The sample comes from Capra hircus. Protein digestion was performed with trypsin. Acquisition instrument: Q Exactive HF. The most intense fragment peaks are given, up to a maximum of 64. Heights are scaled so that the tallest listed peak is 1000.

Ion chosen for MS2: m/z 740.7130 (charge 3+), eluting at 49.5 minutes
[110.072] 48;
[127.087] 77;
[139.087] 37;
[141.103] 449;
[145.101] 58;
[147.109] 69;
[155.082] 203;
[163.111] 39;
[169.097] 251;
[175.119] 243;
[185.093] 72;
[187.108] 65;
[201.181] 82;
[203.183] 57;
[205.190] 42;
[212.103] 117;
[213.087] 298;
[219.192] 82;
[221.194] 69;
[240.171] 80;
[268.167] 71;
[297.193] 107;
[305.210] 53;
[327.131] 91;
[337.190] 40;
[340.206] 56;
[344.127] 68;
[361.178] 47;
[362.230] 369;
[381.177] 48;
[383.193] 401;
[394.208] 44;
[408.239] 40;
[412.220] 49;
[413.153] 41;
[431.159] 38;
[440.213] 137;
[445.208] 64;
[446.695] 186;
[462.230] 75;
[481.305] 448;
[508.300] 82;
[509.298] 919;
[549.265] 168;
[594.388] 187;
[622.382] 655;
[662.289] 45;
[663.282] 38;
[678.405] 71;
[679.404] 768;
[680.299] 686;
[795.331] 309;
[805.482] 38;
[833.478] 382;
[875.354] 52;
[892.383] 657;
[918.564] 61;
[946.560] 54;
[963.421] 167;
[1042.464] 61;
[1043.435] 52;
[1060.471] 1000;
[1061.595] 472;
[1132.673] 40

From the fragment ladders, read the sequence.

Precursor record: m/z 740.7130 | charge 3+ | neutral mass 2219.117 Da.

y series, reading in from the C-terminus, initial value water plus a proton (19.018):
y1 175.119: +156.101 = R
y3 361.178: +186.059 = a gap (could be A + D, or E + G, in either order)
y4 462.230: +101.052 = T
y5 549.265: +87.035 = S
y6 680.299: +131.034 = M
y7 795.331: +115.032 = D
y8 892.383: +97.052 = P
y9 963.421: +71.038 = A
y10 1060.471: +97.050 = P
Going from the last y ion to the whole peptide (MH+): 1159.65 = residues left unassigned

Start at 1.007 (a proton) and follow the b series from the N-terminus:
b1 362.230: +361.223 = G with the terminal +304.21
b2 509.298: +147.068 = F
b3 622.382: +113.084 = L/I
b4 679.404: +57.022 = G
b6 833.478: +154.074 = a gap (could be G + P, in either order)
b7 946.560: +113.082 = L/I
b8 1061.595: +115.035 = D

Across the two ladders, b 1061.595 to the complement of y 1060.471: 99.07 = V

Result: (itraq8)-GFLG[154.074]LDVPAPDMST[186.059]R, incomplete where a mass is shown. Any L could be I.

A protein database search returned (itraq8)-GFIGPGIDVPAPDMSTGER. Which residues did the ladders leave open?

- PG: calculated 154.074, observed 154.074
- GE: calculated 186.064, observed 186.059
The peptide's calculated mass is 2219.120 Da.

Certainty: 0.99
Labelled peaks:
127.087 internal GP-CO
141.103 internal PA-CO
155.082 internal GP
169.097 internal PA
175.119 y1
185.093 internal PD-CO
212.103 internal GPG
213.087 internal PD
268.167 internal IGP
305.210 intact tag
344.127 internal PDM
361.178 y3
362.230 b1
381.177 internal PAPD
383.193 internal PGID
431.159 internal PDMS
445.208 y4-NH3
446.695 y8 2+
462.230 y4
481.305 a2
509.298 b2
549.265 y5
594.388 a3
622.382 b3
662.289 y6-H2O
663.282 y6-NH3
679.404 b4
680.299 y6
795.331 y7
805.482 a6
833.478 b6
875.354 y8-NH3
892.383 y8
918.564 a7
946.560 b7
963.421 y9
1042.464 y10-H2O
1043.435 y10-NH3
1060.471 y10
1061.595 b8